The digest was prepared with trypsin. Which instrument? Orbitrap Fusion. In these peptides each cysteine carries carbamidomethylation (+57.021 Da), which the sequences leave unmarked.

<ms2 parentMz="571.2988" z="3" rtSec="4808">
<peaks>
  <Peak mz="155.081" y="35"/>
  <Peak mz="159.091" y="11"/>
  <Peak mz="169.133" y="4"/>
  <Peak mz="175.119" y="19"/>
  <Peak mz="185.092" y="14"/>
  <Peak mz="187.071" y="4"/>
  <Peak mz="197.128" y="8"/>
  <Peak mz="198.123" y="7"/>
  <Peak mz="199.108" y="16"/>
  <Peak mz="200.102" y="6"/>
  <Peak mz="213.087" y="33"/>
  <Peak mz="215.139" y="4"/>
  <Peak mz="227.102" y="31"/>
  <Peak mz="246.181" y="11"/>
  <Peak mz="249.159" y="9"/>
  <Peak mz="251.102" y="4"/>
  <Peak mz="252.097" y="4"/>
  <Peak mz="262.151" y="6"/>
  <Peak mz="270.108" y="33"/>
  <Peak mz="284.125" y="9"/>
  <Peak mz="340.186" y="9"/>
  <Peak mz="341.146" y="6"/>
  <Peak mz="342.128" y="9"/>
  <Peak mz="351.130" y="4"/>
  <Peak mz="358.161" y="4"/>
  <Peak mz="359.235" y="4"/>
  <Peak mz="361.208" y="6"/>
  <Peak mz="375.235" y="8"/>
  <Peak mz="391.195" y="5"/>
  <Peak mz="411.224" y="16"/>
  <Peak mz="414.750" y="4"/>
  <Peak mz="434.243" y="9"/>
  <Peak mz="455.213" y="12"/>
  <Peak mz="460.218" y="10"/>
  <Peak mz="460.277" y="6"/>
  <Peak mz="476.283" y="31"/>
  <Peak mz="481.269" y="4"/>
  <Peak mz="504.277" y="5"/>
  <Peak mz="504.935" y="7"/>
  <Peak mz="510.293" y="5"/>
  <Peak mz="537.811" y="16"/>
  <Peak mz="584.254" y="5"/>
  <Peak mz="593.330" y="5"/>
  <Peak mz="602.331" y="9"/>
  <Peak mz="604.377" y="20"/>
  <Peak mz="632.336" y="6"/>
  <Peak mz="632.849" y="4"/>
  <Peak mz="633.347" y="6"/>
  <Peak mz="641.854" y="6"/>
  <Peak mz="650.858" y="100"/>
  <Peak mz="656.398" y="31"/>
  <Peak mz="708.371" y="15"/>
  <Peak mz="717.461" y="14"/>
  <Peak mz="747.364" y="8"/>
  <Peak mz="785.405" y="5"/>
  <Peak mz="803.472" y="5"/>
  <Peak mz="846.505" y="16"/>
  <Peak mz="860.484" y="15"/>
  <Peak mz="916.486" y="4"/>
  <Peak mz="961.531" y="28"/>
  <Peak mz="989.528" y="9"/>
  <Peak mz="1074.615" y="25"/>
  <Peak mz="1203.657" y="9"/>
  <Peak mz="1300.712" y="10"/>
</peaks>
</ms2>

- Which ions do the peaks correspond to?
  155.081 is int. GP, 175.119 is y1, 185.092 is int. PD-CO, 199.108 is int. PE-CO, 200.102 is b3, 213.087 is int. PD, 227.102 is int. PE, 270.108 is int. GPD, 340.186 is int. PEL, 341.146 is int. AGPD, 342.128 is int. DPE, 358.161 is int. ELD, 359.235 is y6^2+, 375.235 is y3, 414.750 is y7-H2O^2+, 455.213 is int. DPEL, 476.283 is y4, 481.269 is y8^2+, 504.935 is y13^3+, 537.811 is y9^2+, 584.254 is int. PELDE, 593.330 is y10-H2O^2+, 602.331 is y10^2+, 604.377 is y5, 641.854 is y11-H2O^2+, 650.858 is y11^2+, 708.371 is y12^2+, 717.461 is y6, 785.405 is y14^2+, 846.505 is y7, 961.531 is y8, 1074.615 is y9, 1203.657 is y10, 1300.712 is y11

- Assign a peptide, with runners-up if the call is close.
  AAGPDPELDELKTSIR - almost certain